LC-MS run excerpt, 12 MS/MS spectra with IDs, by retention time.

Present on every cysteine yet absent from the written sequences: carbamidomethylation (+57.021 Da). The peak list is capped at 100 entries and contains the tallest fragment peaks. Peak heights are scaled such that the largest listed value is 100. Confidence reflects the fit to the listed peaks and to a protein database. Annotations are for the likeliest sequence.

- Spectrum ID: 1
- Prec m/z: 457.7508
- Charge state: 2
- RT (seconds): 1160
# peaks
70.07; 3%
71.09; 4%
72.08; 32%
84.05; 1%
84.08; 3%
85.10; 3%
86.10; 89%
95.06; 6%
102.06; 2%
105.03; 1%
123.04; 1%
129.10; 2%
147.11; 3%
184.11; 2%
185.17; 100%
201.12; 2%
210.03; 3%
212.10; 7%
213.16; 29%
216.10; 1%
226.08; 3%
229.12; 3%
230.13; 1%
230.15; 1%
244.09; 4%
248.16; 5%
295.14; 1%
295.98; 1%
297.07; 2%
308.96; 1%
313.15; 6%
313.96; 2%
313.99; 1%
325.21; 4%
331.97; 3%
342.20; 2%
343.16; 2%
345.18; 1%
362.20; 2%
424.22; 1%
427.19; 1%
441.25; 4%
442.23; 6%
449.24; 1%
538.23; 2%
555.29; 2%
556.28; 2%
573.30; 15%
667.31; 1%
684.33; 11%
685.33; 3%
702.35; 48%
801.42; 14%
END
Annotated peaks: 147.11 [y1] | 248.16 [y2] | 362.20 [y3] | 230.13 [y4++] | 573.30 [y5] | 702.35 [y6] | 801.42 [y7] | 213.16 [b2] | 342.20 [b3] | 129.10 [y1-H2O] | 230.15 [y2-H2O] | 345.18 [y3-NH3] | 441.25 [y4-H2O] | 442.23 [y4-NH3] | 555.29 [y5-H2O] | 684.33 [y6-H2O] | 343.16 [y6-NH3++] | 185.17 [a2] | 449.24 [precursor-NH3++] | 184.11 [internal NP-CO] | 201.12 [internal VE-CO] | 212.10 [internal NP] | 216.10 [internal NT] | 226.08 [internal EN-H2O] | 229.12 [internal VE] | 244.09 [internal EN] | 295.14 [internal PNT-H2O] | 313.15 [internal PNT] | 70.07 [Imm-P] | 72.08 [Imm-V] | 84.05 [Imm-E-H2O] | 84.08 [Imm-K-NH3] | 86.10 [Imm-L/I] | 102.06 [Imm-E]
Rank 1: LVENPNTK (confidence 99%)
Intensity explained: 90%
Bond coverage: 7 of 7
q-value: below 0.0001

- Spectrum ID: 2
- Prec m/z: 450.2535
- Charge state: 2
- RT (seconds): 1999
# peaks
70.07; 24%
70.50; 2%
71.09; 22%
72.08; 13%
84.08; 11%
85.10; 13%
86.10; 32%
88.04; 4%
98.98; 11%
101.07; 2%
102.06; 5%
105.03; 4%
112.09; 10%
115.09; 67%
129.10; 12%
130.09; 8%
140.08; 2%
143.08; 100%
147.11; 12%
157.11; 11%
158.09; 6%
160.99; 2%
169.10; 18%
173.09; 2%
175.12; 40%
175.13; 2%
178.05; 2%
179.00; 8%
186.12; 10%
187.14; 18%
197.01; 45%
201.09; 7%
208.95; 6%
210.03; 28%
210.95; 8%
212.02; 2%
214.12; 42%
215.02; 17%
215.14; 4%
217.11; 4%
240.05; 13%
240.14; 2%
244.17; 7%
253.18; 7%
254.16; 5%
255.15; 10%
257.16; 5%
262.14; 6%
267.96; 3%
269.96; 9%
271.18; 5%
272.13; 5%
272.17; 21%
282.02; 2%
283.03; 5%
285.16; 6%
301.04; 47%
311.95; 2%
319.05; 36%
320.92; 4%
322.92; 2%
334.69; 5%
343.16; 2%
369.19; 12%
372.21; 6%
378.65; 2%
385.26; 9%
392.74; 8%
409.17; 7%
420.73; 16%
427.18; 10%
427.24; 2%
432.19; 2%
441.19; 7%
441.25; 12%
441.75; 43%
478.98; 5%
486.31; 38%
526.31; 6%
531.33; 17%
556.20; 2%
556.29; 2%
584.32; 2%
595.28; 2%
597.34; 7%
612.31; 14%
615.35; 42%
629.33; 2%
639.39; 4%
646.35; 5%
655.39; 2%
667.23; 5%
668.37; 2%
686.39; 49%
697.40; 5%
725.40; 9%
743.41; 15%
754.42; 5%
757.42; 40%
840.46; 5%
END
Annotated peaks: 175.12 [y1] | 272.17 [y2] | 385.26 [y3] | 486.31 [y4] | 615.35 [y5] | 686.39 [y6] | 757.42 [y7] | 143.08 [b2] | 214.12 [b3] | 285.16 [b4] | 157.11 [y1-H2O] | 158.09 [y1-NH3] | 255.15 [y2-NH3] | 597.34 [y5-H2O] | 668.37 [y6-H2O] | 334.69 [y6-H2O++] | 115.09 [a2] | 186.12 [a3] | 257.16 [a4] | 173.09 [internal AE-CO] | 187.14 [internal TL-CO] | 201.09 [internal AE] | 215.14 [internal TL] | 272.13 [internal AAE] | 343.16 [internal AAAE] | 70.07 [Imm-P] | 86.10 [Imm-L/I] | 102.06 [Imm-E] | 112.09 [Imm-R-NH3]
Rank 1: AAAAETLPR (confidence 90%)
Intensity explained: 49%
Bond coverage: 7 of 8
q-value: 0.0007
Another precursor seems to contribute: RPDGSVIR (2+), giving 254.16 [b2] | 369.19 [b3] | 531.33 [y5] | 612.31 [b6] | 646.35 [y6] | 725.40 [b7] | 743.41 [y7]

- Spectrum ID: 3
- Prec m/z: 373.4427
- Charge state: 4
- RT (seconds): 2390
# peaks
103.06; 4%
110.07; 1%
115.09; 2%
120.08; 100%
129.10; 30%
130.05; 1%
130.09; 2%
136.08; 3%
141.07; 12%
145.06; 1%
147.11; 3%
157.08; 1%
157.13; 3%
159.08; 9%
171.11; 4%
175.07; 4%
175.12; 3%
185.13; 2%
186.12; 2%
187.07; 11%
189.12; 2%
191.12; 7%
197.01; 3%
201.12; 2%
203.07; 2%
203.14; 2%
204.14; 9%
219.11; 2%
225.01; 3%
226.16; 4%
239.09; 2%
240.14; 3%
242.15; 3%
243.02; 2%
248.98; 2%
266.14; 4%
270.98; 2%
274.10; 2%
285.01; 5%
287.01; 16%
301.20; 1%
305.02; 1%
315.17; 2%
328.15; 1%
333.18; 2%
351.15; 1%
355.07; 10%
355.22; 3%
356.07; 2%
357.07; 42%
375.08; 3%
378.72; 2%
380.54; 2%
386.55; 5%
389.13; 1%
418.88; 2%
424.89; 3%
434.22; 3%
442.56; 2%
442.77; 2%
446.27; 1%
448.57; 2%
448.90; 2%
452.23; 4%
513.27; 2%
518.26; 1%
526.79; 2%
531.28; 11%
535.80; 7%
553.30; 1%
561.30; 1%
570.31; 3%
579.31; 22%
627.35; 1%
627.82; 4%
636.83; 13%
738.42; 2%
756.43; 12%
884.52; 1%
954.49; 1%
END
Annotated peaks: 147.11 [y1] | 204.14 [y2] | 333.18 [y3] | 434.22 [y4] | 531.28 [y5] | 266.14 [y5++] | 756.43 [y7] | 378.72 [y7++] | 884.52 [y8] | 442.77 [y8++] | 535.80 [y10++] | 579.31 [y11++] | 386.55 [y11+++] | 636.83 [y12++] | 424.89 [y12+++] | 448.57 [y13+++] | 219.11 [b2] | 129.10 [y1-H2O] | 130.09 [y1-NH3] | 186.12 [y2-H2O] | 315.17 [y3-H2O] | 513.27 [y5-H2O] | 738.42 [y7-H2O] | 526.79 [y10-H2O++] | 570.31 [y11-H2O++] | 627.82 [y12-H2O++] | 191.12 [a2] | 145.06 [internal SG] | 159.08 [internal AD-CO] | 175.07 [internal DS-CO] | 187.07 [internal AD] | 203.07 [internal DS] | 226.16 [internal KP] | 274.10 [internal ADS] | 328.15 [internal PTE] | 389.13 [internal DSGE] | 553.30 [internal PKPTE] | 120.08 [Imm-F] | 448.90 [y13+++ 13C]
Rank 1: FADSGEKPKPTEGK (confidence 99%)
Intensity explained: 65%
Bond coverage: 11 of 13
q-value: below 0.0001

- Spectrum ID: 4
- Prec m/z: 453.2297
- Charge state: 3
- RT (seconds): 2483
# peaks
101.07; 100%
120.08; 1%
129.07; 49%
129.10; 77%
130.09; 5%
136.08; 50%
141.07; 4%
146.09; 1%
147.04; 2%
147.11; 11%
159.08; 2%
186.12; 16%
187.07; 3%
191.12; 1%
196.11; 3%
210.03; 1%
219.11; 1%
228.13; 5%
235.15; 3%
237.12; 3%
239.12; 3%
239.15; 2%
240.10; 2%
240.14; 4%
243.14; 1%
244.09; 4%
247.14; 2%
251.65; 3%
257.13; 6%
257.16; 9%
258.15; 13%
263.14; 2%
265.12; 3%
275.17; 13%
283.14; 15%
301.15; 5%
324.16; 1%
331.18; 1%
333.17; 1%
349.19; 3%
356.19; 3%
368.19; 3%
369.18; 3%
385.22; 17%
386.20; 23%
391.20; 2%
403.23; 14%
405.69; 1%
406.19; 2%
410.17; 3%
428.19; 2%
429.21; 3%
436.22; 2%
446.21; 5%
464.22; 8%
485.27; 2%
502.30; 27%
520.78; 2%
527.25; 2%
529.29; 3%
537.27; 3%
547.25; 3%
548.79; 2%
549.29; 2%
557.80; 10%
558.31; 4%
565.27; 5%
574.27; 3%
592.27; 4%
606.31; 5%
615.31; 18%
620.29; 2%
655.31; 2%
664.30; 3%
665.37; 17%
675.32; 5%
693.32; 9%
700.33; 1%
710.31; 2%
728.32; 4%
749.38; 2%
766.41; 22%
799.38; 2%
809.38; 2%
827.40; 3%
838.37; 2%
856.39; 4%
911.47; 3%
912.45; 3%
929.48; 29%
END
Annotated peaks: 147.11 [y1] | 275.17 [y2] | 403.23 [y3] | 502.30 [y4] | 251.65 [y4++] | 665.37 [y5] | 766.41 [y6] | 929.48 [y7] | 529.29 [y8++] | 557.80 [y9++] | 615.31 [y10++] | 129.07 [b2] | 244.09 [b3] | 429.21 [b5] | 592.27 [b6] | 693.32 [b7] | 856.39 [b8] | 129.10 [y1-H2O] | 130.09 [y1-NH3] | 257.16 [y2-H2O] | 258.15 [y2-NH3] | 385.22 [y3-H2O] | 386.20 [y3-NH3] | 485.27 [y4-NH3] | 749.38 [y6-NH3] | 911.47 [y7-H2O] | 912.45 [y7-NH3] | 520.78 [y8-NH3++] | 548.79 [y9-H2O++] | 549.29 [y9-NH3++] | 606.31 [y10-H2O++] | 574.27 [b6-H2O] | 675.32 [b7-H2O] | 838.37 [b8-H2O] | 101.07 [a2] | 159.08 [internal AD-CO] | 186.12 [internal GK] | 187.07 [internal AD] | 228.13 [internal VQ] | 235.15 [internal YV-CO] | 257.13 [internal QQ] | 263.14 [internal YV] | 301.15 [internal DGK] | 349.19 [internal GKY] | 356.19 [internal VQQ] | 391.20 [internal YVQ] | 410.17 [internal YTY-H2O] | 428.19 [internal YTY] | 464.22 [internal DGKY] | 527.25 [internal YTYV] | 136.08 [Imm-Y]
Rank 1: GADGKYTYVQQK (confidence 99%)
Intensity explained: 86%
Bond coverage: 10 of 11
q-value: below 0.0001

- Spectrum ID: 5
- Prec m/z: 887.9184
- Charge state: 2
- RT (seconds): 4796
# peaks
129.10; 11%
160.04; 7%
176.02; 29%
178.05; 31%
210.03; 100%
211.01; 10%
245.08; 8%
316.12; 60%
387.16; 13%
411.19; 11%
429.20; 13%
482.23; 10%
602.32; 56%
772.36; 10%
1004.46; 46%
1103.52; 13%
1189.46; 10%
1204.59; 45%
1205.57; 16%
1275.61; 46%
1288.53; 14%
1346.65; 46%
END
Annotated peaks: 602.32 [y6] | 1004.46 [y10] | 1103.52 [y11] | 1204.59 [y12] | 1275.61 [y13] | 1346.65 [y14] | 245.08 [b2] | 316.12 [b3] | 429.20 [b4] | 129.10 [y1-H2O] | 411.19 [b4-H2O] | 482.23 [b5-H2O]
Rank 1: EDAIAATVDDTAPETAGK (confidence 90%)
Intensity explained: 60%
Bond coverage: 8 of 17
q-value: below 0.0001

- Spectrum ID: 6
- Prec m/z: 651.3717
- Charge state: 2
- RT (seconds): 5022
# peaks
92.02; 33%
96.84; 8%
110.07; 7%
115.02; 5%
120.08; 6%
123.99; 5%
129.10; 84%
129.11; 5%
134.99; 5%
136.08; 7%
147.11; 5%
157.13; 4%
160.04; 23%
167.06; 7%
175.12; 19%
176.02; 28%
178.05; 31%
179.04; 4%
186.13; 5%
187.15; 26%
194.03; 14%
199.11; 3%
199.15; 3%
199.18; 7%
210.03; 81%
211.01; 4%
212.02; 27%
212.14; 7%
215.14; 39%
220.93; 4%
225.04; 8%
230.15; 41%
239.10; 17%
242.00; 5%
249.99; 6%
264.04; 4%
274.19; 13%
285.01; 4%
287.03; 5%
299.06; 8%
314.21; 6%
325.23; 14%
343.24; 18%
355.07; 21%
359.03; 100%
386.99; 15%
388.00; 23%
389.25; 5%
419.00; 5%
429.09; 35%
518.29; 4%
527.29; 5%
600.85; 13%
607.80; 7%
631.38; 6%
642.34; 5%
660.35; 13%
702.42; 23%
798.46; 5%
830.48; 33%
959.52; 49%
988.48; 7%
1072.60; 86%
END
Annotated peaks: 175.12 [y1] | 389.25 [y3] | 518.29 [y4] | 631.38 [y5] | 702.42 [y6] | 830.48 [y7] | 959.52 [y8] | 1072.60 [y9] | 600.85 [y10++] | 230.15 [b2] | 343.24 [b3] | 212.14 [b2-H2O] | 325.23 [b3-H2O]
Rank 1: TKLEQAIELTR (confidence 90%)
Intensity explained: 29%
Bond coverage: 9 of 10
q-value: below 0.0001

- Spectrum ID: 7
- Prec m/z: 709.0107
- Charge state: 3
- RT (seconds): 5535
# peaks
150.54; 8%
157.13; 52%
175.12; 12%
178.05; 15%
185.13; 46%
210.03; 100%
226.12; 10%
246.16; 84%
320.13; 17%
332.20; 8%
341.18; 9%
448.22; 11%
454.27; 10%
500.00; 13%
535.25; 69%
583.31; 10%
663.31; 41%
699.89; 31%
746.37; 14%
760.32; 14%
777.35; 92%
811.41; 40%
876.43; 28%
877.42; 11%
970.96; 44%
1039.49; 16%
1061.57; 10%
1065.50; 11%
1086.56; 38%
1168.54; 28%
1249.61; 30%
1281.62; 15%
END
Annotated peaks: 175.12 [y1] | 246.16 [y2] | 448.22 [y4] | 535.25 [y5] | 663.31 [y6] | 777.35 [y7] | 876.43 [y8] | 1039.49 [y9] | 1168.54 [y10] | 1281.62 [y11] | 811.41 [y14++] | 970.96 [y17++] | 185.13 [b2] | 332.20 [b3] | 1086.56 [b10] | 1249.61 [b11] | 760.32 [y7-NH3] | 157.13 [a2] | 320.13 [internal FGD] | 341.18 [internal PDK] | 583.31 [internal PDKIE] | 746.37 [internal PDKIEY]
Rank 1: ALFGDPDKIEYVNQSSDAR (confidence 99%)
Intensity explained: 77%
Bond coverage: 13 of 18
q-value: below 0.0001

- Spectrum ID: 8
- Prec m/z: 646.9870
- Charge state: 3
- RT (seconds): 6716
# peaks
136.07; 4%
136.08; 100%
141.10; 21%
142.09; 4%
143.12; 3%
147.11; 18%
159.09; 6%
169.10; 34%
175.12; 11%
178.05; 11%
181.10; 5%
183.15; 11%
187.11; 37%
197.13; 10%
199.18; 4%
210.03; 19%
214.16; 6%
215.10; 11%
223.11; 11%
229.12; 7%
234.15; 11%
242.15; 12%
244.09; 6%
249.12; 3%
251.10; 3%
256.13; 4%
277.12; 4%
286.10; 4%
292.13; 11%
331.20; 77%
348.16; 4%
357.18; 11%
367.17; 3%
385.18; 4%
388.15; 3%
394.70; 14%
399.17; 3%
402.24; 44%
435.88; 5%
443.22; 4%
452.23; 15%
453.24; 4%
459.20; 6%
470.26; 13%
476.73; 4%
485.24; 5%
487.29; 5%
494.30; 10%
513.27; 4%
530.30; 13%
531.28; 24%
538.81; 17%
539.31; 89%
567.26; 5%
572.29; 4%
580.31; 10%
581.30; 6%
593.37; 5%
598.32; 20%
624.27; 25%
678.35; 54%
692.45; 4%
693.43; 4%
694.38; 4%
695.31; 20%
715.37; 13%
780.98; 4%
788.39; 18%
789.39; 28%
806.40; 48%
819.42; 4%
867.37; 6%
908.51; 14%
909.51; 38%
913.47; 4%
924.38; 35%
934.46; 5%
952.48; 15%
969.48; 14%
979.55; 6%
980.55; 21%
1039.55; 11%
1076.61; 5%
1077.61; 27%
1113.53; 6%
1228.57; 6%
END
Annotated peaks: 147.11 [y1] | 234.15 [y2] | 331.20 [y3] | 402.24 [y4] | 531.28 [y5] | 678.35 [y6] | 806.40 [y7] | 969.48 [y8] | 485.24 [y8++] | 1113.53 [y10] | 1228.57 [y11] | 242.15 [b2] | 470.26 [b4] | 598.32 [b5] | 513.27 [y5-H2O] | 788.39 [y7-H2O] | 789.39 [y7-NH3] | 394.70 [y7-H2O++] | 476.73 [y8-NH3++] | 453.24 [b4-NH3] | 580.31 [b5-H2O] | 581.30 [b5-NH3] | 694.38 [b6-NH3] | 952.48 [b9-H2O] | 214.16 [a2] | 141.10 [internal AP-CO] | 169.10 [internal AP] | 229.12 [internal LD] | 244.09 [internal DQ] | 249.12 [internal FE-CO] | 256.13 [internal APS] | 277.12 [internal FE] | 292.13 [internal YQ] | 348.16 [internal FEA] | 357.18 [internal LDQ] | 385.18 [internal EAPS] | 136.08 [Imm-Y]
Rank 1: QLLDQLDGSYQFEAPSK (confidence 99%)
Intensity explained: 54%
Bond coverage: 13 of 16
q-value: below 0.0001
Another precursor seems to contribute: SYAHLFSPLGGDAGDNYR (3+), giving 175.12 [y1] | 251.10 [b2] | 459.20 [b4] | 572.29 [b5] | 624.27 [y5] | 695.31 [y6] | 867.37 [y8] | 924.38 [y9]

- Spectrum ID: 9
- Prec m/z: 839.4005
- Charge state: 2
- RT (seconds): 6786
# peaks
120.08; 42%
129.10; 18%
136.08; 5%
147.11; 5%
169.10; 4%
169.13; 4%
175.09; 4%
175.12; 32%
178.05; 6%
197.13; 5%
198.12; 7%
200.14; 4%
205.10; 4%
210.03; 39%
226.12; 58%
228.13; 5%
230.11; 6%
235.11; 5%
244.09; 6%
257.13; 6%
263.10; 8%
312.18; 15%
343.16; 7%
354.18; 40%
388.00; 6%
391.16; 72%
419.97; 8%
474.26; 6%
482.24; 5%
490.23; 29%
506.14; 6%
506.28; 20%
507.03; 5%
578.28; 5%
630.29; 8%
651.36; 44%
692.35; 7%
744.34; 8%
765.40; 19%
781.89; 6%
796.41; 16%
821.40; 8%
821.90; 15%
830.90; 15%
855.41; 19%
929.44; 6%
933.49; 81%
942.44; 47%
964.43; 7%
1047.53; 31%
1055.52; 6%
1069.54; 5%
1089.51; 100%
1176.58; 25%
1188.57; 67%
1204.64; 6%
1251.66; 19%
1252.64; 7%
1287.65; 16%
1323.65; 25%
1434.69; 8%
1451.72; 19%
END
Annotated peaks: 175.12 [y1] | 506.28 [y4] | 692.35 [y6] | 855.41 [y7] | 942.44 [y8] | 1089.51 [y9] | 1188.57 [y10] | 1287.65 [y11] | 263.10 [b2] | 391.16 [b3] | 490.23 [b4] | 235.11 [a2] | 200.14 [internal QV-CO] | 228.13 [internal QV] | 244.09 [internal DQ] | 343.16 [internal DQV] | 120.08 [Imm-F] | 136.08 [Imm-Y]
Rank 1: FDQVVFSYADTMVR (confidence 99%)
Intensity explained: 43%
Bond coverage: 9 of 13
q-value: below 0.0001

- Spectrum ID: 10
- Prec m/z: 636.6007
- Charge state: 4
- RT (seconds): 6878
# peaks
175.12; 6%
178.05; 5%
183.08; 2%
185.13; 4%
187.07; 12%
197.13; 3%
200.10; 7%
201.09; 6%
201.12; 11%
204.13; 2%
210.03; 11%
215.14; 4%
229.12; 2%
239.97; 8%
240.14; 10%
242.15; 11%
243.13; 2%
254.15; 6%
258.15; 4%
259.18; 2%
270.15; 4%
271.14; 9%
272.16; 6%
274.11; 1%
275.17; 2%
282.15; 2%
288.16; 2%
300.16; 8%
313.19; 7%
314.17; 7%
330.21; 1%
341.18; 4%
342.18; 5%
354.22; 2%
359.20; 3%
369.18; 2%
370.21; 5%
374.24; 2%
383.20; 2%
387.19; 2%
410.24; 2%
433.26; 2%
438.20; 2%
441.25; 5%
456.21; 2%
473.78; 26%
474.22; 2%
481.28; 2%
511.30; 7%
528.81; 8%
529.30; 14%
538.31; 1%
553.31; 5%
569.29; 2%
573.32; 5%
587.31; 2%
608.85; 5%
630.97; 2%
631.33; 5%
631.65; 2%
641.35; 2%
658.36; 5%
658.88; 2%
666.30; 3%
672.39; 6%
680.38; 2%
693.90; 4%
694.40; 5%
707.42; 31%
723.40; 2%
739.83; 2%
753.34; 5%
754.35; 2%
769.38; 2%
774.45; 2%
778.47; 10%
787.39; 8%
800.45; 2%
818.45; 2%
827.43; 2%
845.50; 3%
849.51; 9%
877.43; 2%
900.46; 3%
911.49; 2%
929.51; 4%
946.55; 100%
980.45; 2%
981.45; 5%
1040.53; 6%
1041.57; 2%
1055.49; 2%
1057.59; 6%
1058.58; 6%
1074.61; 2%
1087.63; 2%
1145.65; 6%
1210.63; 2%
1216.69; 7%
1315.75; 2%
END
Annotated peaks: 275.17 [y2] | 374.24 [y3] | 511.30 [y4] | 707.42 [y6] | 354.22 [y6++] | 778.47 [y7] | 849.51 [y8] | 946.55 [y9] | 473.78 [y9++] | 1074.61 [y10] | 1145.65 [y11] | 573.32 [y11++] | 1216.69 [y12] | 608.85 [y12++] | 1315.75 [y13] | 693.90 [y14++] | 187.07 [b2] | 300.16 [b3] | 387.19 [b4] | 474.22 [b5] | 587.31 [b6] | 787.39 [b8] | 900.46 [b9] | 258.15 [y2-NH3] | 1057.59 [y10-NH3] | 529.30 [y10-NH3++] | 282.15 [b3-H2O] | 369.18 [b4-H2O] | 456.21 [b5-H2O] | 569.29 [b6-H2O] | 769.38 [b8-H2O] | 1040.53 [b11-H2O] | 1210.63 [b13-H2O] | 272.16 [a3] | 359.20 [a4] | 183.08 [internal AE-H2O] | 185.13 [internal LA] | 197.13 [internal PV] | 200.10 [internal AQ] | 201.09 [internal AE] | 201.12 [internal LS] | 215.14 [internal EL-CO] | 229.12 [internal DL] | 240.14 [internal PAA] | 242.15 [internal AVA] | 243.13 [internal EL] | 270.15 [internal LSS-H2O] | 271.14 [internal AAQ] | 288.16 [internal LSS] | 313.19 [internal AVAA] | 314.17 [internal LAE] | 370.21 [internal VAAQ] | 433.26 [internal PVHV] | 694.40 [y14++ 13C]
Rank 1: ADLSSLAELGTVAVAAQPAAPVHVQK (confidence 99%)
Intensity explained: 73%
Bond coverage: 19 of 25
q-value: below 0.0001

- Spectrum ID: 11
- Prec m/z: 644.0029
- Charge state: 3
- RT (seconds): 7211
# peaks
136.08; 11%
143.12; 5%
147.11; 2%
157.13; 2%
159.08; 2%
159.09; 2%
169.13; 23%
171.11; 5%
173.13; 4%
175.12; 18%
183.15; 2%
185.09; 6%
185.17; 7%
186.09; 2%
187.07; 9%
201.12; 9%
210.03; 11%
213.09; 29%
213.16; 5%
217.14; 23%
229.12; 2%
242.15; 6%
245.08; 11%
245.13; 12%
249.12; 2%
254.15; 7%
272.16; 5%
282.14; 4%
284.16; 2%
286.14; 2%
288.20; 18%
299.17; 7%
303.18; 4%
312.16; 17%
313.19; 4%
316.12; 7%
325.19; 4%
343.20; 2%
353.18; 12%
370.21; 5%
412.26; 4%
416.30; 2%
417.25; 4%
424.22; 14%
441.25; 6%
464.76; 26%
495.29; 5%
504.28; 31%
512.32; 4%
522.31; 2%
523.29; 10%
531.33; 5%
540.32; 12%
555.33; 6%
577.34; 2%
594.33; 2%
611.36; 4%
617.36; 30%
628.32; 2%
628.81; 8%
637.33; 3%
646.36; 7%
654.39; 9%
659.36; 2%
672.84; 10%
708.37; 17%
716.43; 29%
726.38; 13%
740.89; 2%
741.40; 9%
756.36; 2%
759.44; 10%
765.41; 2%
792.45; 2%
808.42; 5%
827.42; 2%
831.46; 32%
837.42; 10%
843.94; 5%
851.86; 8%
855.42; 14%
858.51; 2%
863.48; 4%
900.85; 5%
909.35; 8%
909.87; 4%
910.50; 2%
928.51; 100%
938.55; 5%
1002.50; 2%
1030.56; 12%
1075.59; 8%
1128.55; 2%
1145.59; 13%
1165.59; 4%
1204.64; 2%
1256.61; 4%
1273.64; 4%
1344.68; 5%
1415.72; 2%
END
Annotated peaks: 175.12 [y1] | 288.20 [y2] | 417.25 [y3] | 504.28 [y4] | 617.36 [y5] | 716.43 [y6] | 831.46 [y7] | 928.51 [y8] | 464.76 [y8++] | 1075.59 [y9] | 186.09 [b2] | 299.17 [b3] | 370.21 [b4] | 441.25 [b5] | 540.32 [b6] | 611.36 [b7] | 726.38 [b8] | 855.42 [b9] | 1002.50 [b10] | 910.50 [y8-H2O] | 282.14 [b3-NH3] | 353.18 [b4-NH3] | 424.22 [b5-NH3] | 522.31 [b6-H2O] | 523.29 [b6-NH3] | 594.33 [b7-NH3] | 708.37 [b8-H2O] | 837.42 [b9-H2O] | 512.32 [a6] | 143.12 [internal GL-CO] | 159.08 [internal AD-CO] | 171.11 [internal GL] | 173.13 [internal IS-CO] | 185.09 [internal PD-CO] | 185.17 [internal VI-CO] | 187.07 [internal AD] | 201.12 [internal IS] | 213.09 [internal PD] | 213.16 [internal VI] | 242.15 [internal GLA] | 245.08 [internal DE] | 286.14 [internal VAD] | 312.16 [internal PDV] | 313.19 [internal GLAA] | 316.12 [internal ADE]
Rank 1: QGLAAVADEFPDVISEIR (confidence 99%)
Intensity explained: 65%
Bond coverage: 16 of 17
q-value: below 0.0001
Another precursor seems to contribute: LMASLAAQDGDVIDDKLR (3+), giving 245.13 [b2] | 416.30 [y3] | 531.33 [y4] | 646.36 [y5] | 759.44 [y6] | 1030.56 [y9] | 1145.59 [y10] | 1273.64 [y11] | 1344.68 [y12] | 1415.72 [y13]

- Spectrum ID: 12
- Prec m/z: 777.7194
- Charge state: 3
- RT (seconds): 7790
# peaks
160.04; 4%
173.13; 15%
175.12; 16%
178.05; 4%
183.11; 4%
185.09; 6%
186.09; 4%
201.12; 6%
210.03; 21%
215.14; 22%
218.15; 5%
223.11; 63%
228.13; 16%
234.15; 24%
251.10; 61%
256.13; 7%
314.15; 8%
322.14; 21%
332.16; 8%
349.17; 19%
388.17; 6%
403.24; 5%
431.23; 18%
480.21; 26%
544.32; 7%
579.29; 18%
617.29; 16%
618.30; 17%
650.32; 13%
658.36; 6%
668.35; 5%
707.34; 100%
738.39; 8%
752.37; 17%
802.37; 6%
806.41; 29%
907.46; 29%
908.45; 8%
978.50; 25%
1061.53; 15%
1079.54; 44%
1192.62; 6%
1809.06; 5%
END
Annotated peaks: 234.15 [y2] | 349.17 [y3] | 480.21 [y4] | 579.29 [y5] | 650.32 [y6] | 707.34 [y7] | 806.41 [y8] | 907.46 [y9] | 978.50 [y10] | 1079.54 [y11] | 1192.62 [y12] | 251.10 [b2] | 322.14 [b3] | 752.37 [b7] | 1061.53 [y11-H2O] | 223.11 [a2] | 173.13 [internal TV-CO] | 183.11 [internal TV-H2O] | 185.09 [internal PS] | 201.12 [internal TV] | 215.14 [internal LT] | 228.13 [internal LN] | 256.13 [internal APS] | 332.16 [internal YAP] | 388.17 [internal LNC] | 431.23 [internal PSFV] | 544.32 [internal PSFVL] | 658.36 [internal PSFVLN]
Rank 1: SYAPSFVLNCLTATVGAVMDSK (confidence 99%)
Intensity explained: 83%
Bond coverage: 14 of 21
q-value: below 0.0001

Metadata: Proteins were proteolysed with trypsin. The peptides were measured on Q Exactive.